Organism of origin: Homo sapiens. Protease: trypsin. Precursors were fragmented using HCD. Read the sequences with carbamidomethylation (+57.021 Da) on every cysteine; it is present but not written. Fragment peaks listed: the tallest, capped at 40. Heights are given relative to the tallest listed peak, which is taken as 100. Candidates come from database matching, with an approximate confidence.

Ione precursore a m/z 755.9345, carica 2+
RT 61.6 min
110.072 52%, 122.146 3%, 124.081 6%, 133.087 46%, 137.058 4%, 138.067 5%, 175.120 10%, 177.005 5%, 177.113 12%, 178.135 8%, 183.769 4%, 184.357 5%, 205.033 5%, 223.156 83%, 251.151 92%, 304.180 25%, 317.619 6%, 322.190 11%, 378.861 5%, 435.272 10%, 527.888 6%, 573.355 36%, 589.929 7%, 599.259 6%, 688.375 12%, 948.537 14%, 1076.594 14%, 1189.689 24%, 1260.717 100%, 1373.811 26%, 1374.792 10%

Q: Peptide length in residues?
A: 12 residues in total.

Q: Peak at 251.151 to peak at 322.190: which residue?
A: A residue mass of 71.037, that of alanine (A), matches the observed gap of 71.039.

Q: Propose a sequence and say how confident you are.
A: HLALQFIDWVLR
Assignment confidence: 0.99

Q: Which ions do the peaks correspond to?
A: y10 at 1260.717; b2 at 251.151; a2 at 223.156; imm(H) at 110.072; y4 at 573.355; y11 at 1373.811; b3-H2O at 304.180; y9 at 1189.689; y7 at 948.537; y8 at 1076.594; y5 at 688.375; b3 at 322.190; y1 at 175.120; b4 at 435.272

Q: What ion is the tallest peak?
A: m/z 1260.717 corresponds to y10, i.e. the last 10 residues (ALQFIDWVLR), charge 1+.